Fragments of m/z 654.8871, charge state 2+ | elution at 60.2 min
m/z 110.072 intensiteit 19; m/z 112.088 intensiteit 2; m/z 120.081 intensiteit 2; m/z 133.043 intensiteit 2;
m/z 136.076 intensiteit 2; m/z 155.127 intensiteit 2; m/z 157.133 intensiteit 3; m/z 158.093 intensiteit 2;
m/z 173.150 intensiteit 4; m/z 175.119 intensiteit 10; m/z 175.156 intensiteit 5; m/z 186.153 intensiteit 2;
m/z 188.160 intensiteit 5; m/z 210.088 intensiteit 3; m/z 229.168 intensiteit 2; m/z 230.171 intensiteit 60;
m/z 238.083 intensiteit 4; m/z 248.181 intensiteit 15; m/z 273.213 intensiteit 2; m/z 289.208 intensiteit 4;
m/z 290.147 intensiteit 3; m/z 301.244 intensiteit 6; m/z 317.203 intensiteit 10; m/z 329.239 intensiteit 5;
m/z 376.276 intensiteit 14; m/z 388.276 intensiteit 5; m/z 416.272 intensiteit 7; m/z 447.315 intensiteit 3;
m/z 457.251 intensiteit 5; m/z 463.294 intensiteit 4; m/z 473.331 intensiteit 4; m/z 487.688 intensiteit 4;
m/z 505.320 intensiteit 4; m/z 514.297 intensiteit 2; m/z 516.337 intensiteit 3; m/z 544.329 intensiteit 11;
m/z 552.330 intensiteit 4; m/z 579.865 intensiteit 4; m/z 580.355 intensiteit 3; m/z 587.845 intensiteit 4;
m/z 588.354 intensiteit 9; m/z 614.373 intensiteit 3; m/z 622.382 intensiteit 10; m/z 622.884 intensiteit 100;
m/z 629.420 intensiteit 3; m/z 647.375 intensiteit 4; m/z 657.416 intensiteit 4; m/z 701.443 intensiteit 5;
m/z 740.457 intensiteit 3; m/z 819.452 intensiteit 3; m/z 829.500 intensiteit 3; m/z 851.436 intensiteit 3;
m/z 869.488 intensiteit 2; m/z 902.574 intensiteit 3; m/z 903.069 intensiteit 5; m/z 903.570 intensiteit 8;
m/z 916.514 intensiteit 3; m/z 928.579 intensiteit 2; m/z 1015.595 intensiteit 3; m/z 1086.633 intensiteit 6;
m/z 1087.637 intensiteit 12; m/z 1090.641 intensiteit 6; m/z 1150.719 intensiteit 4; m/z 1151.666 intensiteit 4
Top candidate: [TMT6plex]-SVQLM[Oxidation]EK[TMT6plex] - 90%
Chemical formula: C51[13C]8H103N11[15N]2O17S | Precursor mass error: +5.5 ppm
Peak identities: y1 (376.28) | y2 (505.32) | b1 (317.20) | b2 (416.27) | b3 (544.33) | b4 (657.42) | y3-CH4SO (588.35) | y4-CH4SO (701.44) | y5-CH4SO (829.50) | b5-CH4SO (740.46) | a1 (289.21) | a2 (388.28) | a3 (516.34) | a4 (629.42) | prec-CH4SO++ (622.88) | intact tag (230.17)

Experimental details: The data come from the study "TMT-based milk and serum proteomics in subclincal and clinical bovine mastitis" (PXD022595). The sample analysed here came from Bos taurus. Recorded for this sample: material: serum. The proteins underwent trypsin digestion. Instrument used: Q Exactive.